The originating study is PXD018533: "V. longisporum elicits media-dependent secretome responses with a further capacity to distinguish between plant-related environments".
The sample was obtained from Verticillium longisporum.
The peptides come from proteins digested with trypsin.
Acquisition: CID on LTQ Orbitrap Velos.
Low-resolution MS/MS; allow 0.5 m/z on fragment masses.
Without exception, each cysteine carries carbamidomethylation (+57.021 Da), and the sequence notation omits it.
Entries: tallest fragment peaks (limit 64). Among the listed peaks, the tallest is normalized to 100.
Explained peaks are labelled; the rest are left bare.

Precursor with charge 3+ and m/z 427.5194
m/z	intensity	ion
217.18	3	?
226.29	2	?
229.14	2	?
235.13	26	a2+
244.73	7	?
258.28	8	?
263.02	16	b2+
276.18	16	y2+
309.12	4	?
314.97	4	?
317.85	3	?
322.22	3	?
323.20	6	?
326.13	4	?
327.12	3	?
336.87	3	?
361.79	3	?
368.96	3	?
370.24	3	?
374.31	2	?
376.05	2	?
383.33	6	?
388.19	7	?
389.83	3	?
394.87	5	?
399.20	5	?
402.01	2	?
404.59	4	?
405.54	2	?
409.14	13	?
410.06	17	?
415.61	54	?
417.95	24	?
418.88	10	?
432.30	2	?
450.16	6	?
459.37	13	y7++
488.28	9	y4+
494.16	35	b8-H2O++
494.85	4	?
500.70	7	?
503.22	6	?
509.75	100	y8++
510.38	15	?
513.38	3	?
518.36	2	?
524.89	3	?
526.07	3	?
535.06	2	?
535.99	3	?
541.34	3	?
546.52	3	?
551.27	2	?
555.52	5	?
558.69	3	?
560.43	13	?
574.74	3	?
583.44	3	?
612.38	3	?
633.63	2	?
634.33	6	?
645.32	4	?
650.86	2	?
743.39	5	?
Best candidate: DFTEHYPDEK (99%)
PTMs: none
Formula: C57H77N13O21
Theoretical neutral mass: 1279.5357 Da
Precursor mass error: +0.5 ppm
Share of listed intensity explained: 39%
Bonds covered: 4 of 9
Measured neutral mass: 1279.536 Da
Residues the ladder does not order: D1-F2, E4-Y6, P7-D8, E9-K10